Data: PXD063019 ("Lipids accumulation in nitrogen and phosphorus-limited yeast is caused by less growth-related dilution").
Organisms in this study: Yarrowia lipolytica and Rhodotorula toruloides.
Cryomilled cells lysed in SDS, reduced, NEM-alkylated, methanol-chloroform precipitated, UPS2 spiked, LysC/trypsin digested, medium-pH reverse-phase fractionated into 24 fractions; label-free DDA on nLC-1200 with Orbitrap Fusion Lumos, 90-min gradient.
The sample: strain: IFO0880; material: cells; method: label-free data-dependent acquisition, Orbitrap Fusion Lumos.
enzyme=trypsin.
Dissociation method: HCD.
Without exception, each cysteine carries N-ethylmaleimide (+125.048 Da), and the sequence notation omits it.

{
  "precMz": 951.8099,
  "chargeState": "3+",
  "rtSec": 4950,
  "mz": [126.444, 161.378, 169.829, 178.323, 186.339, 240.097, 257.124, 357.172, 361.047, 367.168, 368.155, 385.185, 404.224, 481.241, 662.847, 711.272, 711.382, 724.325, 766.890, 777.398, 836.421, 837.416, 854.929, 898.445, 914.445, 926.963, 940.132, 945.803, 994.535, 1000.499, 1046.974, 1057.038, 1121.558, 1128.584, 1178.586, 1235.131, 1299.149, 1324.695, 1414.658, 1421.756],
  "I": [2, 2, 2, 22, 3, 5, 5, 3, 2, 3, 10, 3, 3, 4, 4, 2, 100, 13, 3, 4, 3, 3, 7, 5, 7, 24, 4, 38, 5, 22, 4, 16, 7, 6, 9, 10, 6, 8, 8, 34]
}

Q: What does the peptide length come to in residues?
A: The peptide has 26 residues.

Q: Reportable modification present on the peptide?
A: Negative.

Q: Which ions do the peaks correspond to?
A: 404.224 -> y4+ | 777.398 -> y7+ +EML | 914.445 -> y8+ +H | 1128.584 -> y10+ +TL | 1324.695 -> y12+ +PV | 662.847 -> y12++ | 1421.756 -> y13+ +P | 711.382 -> y13++ | 854.929 -> y16++ +SAE | 898.445 -> y17++ +S | 926.963 -> y18++ +G | 1000.499 -> y19++ +F | 1057.038 -> y20++ +L | 1121.558 -> y21++ +E | 1178.586 -> y22++ +N | 1235.131 -> y23++ +L | 1299.149 -> y24++ +Q | 257.124 -> b2+ +QQ | 385.185 -> b3+ +Q | 766.890 -> y14-H2O++ | 240.097 -> b2-NH3+ | 367.168 -> b3-H2O+ | 368.155 -> b3-NH3+ | 481.241 -> b4-NH3+ | 724.325 -> b6-NH3+ | 836.421 -> b7-H2O+ | 837.416 -> b7-NH3+ | 1414.658 -> b13-H2O+ | 945.803 -> parent-H2O+++

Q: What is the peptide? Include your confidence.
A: QQQLNELFGSSAEPPVTLHEMLGTAR (99%)

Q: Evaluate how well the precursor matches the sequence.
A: The calculated value is m/z 951.8115, and the resulting error is -1.7 ppm.

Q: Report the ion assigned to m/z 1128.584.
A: The ion at m/z 1128.584 is y10+, corresponding to the last 10 residues (TLHEMLGTAR), charge 1+.

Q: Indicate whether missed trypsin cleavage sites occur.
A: No missed sites.

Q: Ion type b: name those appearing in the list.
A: b2 and b3.